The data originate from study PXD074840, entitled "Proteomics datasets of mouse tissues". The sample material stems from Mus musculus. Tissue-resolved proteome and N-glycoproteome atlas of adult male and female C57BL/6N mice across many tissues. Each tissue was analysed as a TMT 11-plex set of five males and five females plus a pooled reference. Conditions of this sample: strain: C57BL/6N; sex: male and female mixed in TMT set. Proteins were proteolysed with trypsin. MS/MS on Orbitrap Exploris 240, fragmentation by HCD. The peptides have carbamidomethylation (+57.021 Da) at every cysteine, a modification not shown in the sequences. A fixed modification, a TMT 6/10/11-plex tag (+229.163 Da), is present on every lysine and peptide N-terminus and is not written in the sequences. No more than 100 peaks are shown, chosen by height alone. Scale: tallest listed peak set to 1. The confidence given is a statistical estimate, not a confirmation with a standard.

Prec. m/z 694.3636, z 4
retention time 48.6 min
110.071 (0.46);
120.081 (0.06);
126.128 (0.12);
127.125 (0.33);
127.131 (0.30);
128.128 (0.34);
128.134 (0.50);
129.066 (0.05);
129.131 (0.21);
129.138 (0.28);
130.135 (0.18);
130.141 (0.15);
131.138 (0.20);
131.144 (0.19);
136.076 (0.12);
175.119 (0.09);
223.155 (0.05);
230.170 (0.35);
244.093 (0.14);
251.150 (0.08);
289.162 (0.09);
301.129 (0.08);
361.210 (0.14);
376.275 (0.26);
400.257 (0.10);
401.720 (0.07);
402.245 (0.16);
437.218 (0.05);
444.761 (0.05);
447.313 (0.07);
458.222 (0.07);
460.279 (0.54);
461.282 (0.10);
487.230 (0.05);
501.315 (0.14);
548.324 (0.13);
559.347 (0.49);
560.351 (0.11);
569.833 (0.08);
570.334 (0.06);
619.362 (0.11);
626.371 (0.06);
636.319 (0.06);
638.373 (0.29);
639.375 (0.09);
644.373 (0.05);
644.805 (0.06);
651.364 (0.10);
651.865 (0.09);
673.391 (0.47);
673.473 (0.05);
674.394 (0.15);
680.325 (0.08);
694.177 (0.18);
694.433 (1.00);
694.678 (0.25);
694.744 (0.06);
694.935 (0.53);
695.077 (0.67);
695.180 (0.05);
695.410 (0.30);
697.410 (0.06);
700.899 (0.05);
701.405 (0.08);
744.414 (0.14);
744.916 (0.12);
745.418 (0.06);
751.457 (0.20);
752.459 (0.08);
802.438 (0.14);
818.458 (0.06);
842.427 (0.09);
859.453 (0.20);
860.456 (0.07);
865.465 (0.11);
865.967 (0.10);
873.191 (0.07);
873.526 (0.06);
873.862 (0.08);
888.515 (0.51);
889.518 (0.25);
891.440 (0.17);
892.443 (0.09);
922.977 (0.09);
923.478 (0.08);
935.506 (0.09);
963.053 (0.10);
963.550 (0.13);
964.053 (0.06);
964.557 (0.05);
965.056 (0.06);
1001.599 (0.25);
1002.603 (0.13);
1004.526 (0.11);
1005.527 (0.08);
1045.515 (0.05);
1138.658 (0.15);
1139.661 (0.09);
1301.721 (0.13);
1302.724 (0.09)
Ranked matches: {"MVVNEGADGGQSVYHIHLHVLGGR": "99%"}
Formula: C118[13C]4H193N36[15N]O35S
Precursor mass error: -1.2 ppm
Intensity explained: 66%
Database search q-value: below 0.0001
Source protein: Adenosine 5'-monophosphoramidase HINT1 (Hint1, P70349)
Position in protein: 96-119
Species: Mus musculus
Explained peaks: 460.279 -> b2, 888.515 -> y8, 128.134 -> reporter ion, 559.347 -> b3, 673.391 -> b4, 110.071 -> immonium H, 230.170 -> intact tag, 128.128 -> reporter ion, 127.125 -> reporter ion, 127.131 -> reporter ion, 638.373 -> y6, 129.138 -> reporter ion, 1001.599 -> y9, 889.518 -> y8 isotope, 129.131 -> reporter ion, 131.138 -> reporter ion, 859.453 -> b6, 751.457 -> y7, 131.144 -> reporter ion, 130.135 -> reporter ion, 402.245 -> y4, 1138.658 -> y10, 130.141 -> reporter ion, 674.394 -> b4 isotope, 501.315 -> y5, 802.438 -> b5, 244.093 -> int NE, 744.414 -> y13^2, 361.210 -> b1, 1002.603 -> y9 isotope, 1301.721 -> y11, 744.916 -> y13^2 isotope, 136.076 -> immonium Y, 126.128 -> reporter ion, 560.351 -> b3 isotope, 865.465 -> y16^2, 651.364 -> y11^2, 461.282 -> b2 isotope, 865.967 -> y16^2 isotope, 289.162 -> y3, 639.375 -> y6 isotope, 651.865 -> y11^2 isotope, 1139.661 -> y10 isotope, 175.119 -> y1, 1302.724 -> y11 isotope, 922.977 -> y17^2, 842.427 -> b6-NH3, 569.833 -> y10^2, 301.129 -> int YH, 251.150 -> int HI, 752.459 -> y7 isotope, 701.405 -> y12^2 isotope, 923.478 -> y17^2 isotope, 860.456 -> b6 isotope, 570.334 -> y10^2 isotope, 745.418 -> y13^2 2nd isotope, 129.066 -> int GA, 487.230 -> int SVYH, 700.899 -> y12^2, 1045.515 -> b8, 444.761 -> y8^2, 223.155 -> int HI-CO